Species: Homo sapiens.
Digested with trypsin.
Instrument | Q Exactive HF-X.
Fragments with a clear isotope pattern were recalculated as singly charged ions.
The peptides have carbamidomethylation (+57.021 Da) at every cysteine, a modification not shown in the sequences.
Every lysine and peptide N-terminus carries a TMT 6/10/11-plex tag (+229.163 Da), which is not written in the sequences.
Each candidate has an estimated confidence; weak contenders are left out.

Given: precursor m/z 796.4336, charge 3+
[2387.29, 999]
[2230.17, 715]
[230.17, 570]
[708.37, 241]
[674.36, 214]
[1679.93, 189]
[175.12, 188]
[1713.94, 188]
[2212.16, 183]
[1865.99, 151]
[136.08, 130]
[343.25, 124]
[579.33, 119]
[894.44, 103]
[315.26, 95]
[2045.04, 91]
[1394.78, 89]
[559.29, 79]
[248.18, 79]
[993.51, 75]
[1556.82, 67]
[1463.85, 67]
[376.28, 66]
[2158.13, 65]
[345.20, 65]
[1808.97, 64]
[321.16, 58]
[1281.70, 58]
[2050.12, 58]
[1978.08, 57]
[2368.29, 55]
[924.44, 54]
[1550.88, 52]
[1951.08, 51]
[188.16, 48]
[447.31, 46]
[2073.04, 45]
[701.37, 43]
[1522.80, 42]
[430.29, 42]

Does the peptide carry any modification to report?
No.

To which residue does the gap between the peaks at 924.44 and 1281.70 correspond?
The observed gap, 357.26, agrees with the residue mass of lysine (K) with a TMT 6/10/11-plex tag, 357.26.

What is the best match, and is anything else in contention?
LSEDYGVLKTDEGIAYR
ID confidence: confident, 99%

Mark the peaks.
136.08 (immonium Y); 175.12 (y1); 230.17 (cleaved tag); 315.26 (a1); 321.16 (y2-NH3); 343.25 (b1); 430.29 (b2); 579.33 (y5); 674.36 (b4); 708.37 (y6); 894.44 (b6); 924.44 (y8); 993.51 (b7); 1281.70 (y9); 1394.78 (y10); 1463.85 (b9); 1550.88 (y12); 1679.93 (b11); 1713.94 (y13); 1808.97 (b12); 1865.99 (b13); 2045.04 (y16); 2050.12 (b15); 2387.29 (p)

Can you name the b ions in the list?
b1, b2, b4, b6, b7, b9, b11, b12, b13 and b15.

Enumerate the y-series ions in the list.
y1, y5, y6, y8, y9, y10, y12, y13 and y16.

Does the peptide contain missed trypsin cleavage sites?
After K9; 1 in total.